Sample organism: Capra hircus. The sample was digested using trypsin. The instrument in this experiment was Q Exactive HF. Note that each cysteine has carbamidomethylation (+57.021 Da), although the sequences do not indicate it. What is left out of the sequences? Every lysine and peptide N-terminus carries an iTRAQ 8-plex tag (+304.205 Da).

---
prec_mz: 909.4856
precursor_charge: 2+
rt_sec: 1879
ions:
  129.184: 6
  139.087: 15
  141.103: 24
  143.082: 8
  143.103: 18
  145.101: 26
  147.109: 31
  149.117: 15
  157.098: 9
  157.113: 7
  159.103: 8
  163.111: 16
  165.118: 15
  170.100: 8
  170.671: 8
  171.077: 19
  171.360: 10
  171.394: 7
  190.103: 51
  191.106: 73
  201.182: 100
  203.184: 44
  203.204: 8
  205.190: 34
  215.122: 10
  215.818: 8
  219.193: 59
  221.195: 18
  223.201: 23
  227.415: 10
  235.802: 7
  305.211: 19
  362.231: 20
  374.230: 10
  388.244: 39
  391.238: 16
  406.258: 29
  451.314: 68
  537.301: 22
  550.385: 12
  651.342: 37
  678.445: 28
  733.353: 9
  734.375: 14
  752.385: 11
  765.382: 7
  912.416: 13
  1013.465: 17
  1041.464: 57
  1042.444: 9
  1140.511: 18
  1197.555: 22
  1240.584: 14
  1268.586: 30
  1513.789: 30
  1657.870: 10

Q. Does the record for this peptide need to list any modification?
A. Modifications to report: none.

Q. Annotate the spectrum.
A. {"y1": 451.314, "y2": 550.385, "y4": 678.445, "b1": 406.258, "b2": 537.301, "b3": 651.342, "b4": 752.385, "b5": 912.416, "b6": 1041.464, "b7": 1140.511, "b8": 1197.555, "b9": 1268.586, "b4-18": 734.375, "a6": 1013.465, "whole tag": 305.211}

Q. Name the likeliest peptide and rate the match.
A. {"TMNTCEVGAVK": "99%"}

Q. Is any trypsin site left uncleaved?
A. No site was missed.

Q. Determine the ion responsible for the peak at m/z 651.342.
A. The peak at m/z 651.342 is b3: the first 3 residues (TMN), charge 1+.

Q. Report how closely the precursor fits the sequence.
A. Calculated m/z: 909.4891; error: -3.9 ppm.

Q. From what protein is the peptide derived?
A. Complement component C6 (C6, A0A452FI89), residues 908 to 918; it is shared, with other genes numbering 2.